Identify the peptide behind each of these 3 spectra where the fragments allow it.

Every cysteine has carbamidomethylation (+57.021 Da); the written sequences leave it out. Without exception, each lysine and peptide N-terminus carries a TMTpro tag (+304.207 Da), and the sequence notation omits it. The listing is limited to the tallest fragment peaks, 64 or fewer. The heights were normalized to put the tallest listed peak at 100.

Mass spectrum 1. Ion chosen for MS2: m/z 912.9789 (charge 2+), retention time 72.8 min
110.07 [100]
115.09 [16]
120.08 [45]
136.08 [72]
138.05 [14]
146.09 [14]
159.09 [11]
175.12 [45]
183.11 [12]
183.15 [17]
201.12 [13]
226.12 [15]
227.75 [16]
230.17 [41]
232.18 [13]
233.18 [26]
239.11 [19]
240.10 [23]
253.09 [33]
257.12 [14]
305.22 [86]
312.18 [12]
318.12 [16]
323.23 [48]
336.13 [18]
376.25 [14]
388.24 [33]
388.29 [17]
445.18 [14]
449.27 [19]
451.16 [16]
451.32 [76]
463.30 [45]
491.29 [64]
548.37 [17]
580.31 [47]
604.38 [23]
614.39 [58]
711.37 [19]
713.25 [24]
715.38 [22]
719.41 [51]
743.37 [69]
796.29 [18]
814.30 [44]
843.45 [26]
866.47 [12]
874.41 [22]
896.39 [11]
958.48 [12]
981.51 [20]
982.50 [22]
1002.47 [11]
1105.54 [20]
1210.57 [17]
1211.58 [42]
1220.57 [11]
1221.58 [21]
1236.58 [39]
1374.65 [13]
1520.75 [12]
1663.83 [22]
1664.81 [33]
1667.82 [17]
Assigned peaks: 451.32 y1 +K | 614.39 y2 +Y | 491.29 b1 +W | 719.41 b3 +DL | 866.47 b4 +F | 1211.58 b7 +ACN | 1374.65 b8 +Y | 463.30 a1 | 120.08 imm F | 136.08 imm Y | 159.09 imm W | 305.22 tag ion
Ranked matches:
1) WDLFACNYK | 0.55
2) WLDFACNYK | 0.15
The order of two neighbouring residues is in doubt.

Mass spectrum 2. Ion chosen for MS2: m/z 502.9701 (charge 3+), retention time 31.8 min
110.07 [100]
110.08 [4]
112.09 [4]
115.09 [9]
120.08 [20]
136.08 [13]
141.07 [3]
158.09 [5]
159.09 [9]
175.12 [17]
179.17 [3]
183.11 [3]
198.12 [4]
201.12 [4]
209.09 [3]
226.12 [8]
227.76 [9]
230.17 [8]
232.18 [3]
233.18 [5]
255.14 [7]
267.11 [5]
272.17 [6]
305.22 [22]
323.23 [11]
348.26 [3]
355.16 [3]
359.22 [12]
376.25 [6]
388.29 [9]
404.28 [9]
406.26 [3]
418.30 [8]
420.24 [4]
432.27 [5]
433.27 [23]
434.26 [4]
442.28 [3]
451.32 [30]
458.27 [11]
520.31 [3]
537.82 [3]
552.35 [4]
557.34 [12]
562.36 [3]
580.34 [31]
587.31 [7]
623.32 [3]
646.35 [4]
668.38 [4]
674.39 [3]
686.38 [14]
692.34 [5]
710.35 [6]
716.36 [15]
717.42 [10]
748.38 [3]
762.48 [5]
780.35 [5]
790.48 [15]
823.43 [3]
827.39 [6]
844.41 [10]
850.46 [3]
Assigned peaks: 451.32 y1 +K | 717.42 y3 +HE | 359.22 y3²⁺ | 537.82 y6²⁺ +FPL | 433.27 b1 +Q | 580.34 b2 +F | 790.48 b4 +PL | 562.36 y2-H2O | 552.35 a2 | 762.48 a4 | 267.11 HE internal | 110.07 imm H | 120.08 imm F | 305.22 tag ion
Ranked matches:
1) QFPLHEK | 0.75

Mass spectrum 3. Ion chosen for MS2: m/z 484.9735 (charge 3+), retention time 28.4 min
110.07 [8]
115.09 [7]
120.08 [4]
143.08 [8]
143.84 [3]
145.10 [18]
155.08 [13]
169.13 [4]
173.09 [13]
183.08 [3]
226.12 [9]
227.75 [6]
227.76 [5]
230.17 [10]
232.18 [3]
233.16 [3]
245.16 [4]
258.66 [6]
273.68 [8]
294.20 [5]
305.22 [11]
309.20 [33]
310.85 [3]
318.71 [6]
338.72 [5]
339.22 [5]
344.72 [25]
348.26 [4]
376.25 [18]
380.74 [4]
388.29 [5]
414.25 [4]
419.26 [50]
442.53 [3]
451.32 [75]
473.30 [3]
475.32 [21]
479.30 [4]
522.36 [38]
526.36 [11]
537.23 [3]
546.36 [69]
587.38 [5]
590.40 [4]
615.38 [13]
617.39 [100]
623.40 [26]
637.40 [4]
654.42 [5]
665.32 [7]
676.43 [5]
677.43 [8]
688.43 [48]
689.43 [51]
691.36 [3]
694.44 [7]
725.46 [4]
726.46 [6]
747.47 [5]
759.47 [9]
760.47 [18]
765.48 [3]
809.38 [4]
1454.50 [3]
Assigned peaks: 451.32 y1 +K | 522.36 y2 +A | 694.44 y4 +TA | 765.48 y5 +A | 376.25 b1 +A | 546.36 b3 +AV | 617.39 b4 +A | 688.43 b5 +A | 759.47 b6 +A | 676.43 y4-H2O | 338.72 y4-H2O²⁺ | 747.47 y5-H2O | 348.26 a1 | 479.30 p-NH3³⁺ | 115.09 AA-CO internal | 143.08 AA internal | 145.10 AT-CO internal | 155.08 AT-H2O internal | 173.09 AT internal | 305.22 tag ion
Ranked matches:
1) AAVAAATAAK | 0.55
2) AAVAATAAAK | 0.20
The order of two neighbouring residues is in doubt.

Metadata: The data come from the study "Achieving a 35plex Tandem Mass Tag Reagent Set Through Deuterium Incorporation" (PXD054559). The sample derives from Homo sapiens. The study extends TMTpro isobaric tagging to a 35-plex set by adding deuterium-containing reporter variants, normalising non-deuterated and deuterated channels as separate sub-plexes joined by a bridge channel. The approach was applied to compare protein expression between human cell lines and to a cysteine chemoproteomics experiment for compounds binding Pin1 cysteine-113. Enzyme: trypsin. The fragments were produced by HCD.